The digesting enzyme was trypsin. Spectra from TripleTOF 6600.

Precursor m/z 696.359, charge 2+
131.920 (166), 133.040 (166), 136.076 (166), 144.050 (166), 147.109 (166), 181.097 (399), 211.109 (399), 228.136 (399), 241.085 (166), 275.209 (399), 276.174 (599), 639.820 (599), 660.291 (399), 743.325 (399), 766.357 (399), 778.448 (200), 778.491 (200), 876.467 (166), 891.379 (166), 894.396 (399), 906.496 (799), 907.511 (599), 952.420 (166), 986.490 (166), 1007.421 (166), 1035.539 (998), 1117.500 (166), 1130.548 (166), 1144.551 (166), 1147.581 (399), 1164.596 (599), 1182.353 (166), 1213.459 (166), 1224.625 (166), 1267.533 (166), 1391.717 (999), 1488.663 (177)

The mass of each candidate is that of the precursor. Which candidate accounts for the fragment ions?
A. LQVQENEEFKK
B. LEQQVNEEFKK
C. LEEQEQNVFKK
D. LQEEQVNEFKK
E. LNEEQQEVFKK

E, which is LNEEQQEVFKK.

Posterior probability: 99%
Annotation:
* 275.209 = y_2
* 778.448 = y_6
* 906.496 = y_7
* 1035.539 = y_8
* 1164.596 = y_9
* 639.820 = y_10++
* 228.136 = b_2
* 1117.500 = b_9
* 1147.581 = y_9-NH3
* 211.109 = b_2-NH3
* 952.420 = b_8-H2O
* 1391.717 = prec
* 276.174 = int FK